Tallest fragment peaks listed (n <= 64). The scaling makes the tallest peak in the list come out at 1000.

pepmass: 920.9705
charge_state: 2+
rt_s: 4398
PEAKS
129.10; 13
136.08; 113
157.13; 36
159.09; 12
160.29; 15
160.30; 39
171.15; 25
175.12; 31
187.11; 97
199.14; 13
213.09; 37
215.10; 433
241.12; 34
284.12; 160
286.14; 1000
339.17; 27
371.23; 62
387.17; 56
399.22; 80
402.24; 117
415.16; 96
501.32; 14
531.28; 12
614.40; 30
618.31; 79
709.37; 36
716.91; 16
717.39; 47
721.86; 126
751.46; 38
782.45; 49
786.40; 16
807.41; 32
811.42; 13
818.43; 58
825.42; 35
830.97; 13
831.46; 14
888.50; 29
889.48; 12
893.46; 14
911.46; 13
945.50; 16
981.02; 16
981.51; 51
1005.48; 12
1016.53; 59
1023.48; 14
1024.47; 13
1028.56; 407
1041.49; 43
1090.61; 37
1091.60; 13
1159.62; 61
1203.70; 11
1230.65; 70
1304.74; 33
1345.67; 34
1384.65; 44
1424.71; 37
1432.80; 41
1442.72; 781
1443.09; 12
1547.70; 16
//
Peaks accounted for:
402.24	y4
531.28	y5
618.31	y6
818.43	y8
1028.56	y10
1159.62	y11
1230.65	y12
1345.67	y13
1442.72	y14
721.86	y14 2+
215.10	b2
286.14	b3
399.22	b4
129.10	y1-H2O
1424.71	y14-H2O
187.11	a2
371.23	a4
213.09	int PD
284.12	int PDA
415.16	int PDAM
Proposed sequence: DVAIPDAMPLTVSEPTGK (confident, 99%)
Modifications: none
Formula: C80H133N19O28S
Precursor error: -1.3 ppm
Share of listed intensity explained: 75%
Observed mass: 1839.926 Da
Stretches of unproven order: D1-V2, P9-L10, T11-V12, P15-K18

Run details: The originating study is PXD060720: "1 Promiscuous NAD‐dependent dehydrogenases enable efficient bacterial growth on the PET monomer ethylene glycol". This one is from Paracoccus denitrificans SD1. Recorded for this sample: material: cells. The protein sample was treated with trypsin for digestion. The instrument in this experiment was Orbitrap Exploris 480; ions were fragmented by HCD.